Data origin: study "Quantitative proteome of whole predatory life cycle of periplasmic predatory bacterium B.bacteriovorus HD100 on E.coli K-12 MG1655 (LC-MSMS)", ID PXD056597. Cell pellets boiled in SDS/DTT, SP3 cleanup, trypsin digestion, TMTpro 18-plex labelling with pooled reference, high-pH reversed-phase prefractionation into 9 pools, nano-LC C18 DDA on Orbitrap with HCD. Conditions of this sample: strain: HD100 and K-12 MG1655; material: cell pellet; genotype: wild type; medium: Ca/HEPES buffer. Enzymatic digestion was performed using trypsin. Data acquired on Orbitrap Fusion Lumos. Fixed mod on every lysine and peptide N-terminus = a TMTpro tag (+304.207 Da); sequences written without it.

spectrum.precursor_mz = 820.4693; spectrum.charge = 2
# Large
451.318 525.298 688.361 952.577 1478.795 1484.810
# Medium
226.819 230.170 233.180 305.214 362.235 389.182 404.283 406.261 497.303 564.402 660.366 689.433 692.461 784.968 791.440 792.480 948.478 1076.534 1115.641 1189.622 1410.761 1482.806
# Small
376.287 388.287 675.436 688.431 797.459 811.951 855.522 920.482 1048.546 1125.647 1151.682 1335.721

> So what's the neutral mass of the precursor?
Applying (m/z − 1.00728) × 2 yields 1638.924 Da.

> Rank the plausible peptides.
GYYPYQLK [0.99]

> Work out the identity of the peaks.
whole tag = 305.214, b1 = 362.235, internal-PYQ = 389.182, y1 = 451.318, a2 = 497.303, b2 = 525.298, y2 = 564.402, a3 = 660.366, y3-NH3 = 675.436, b3 = 688.361, y3 = 692.461, precursor-NH3^2 = 811.951, y4 = 855.522, a5 = 920.482, b5 = 948.478, y5 = 952.577, a6 = 1048.546, b6 = 1076.534, y6 = 1115.641, b7 = 1189.622

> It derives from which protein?
HD-GYP domain-containing protein (Bd1822, Q6MM25), residues 30 to 37.

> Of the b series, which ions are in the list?
b1, b2, b3, b5, b6 and b7.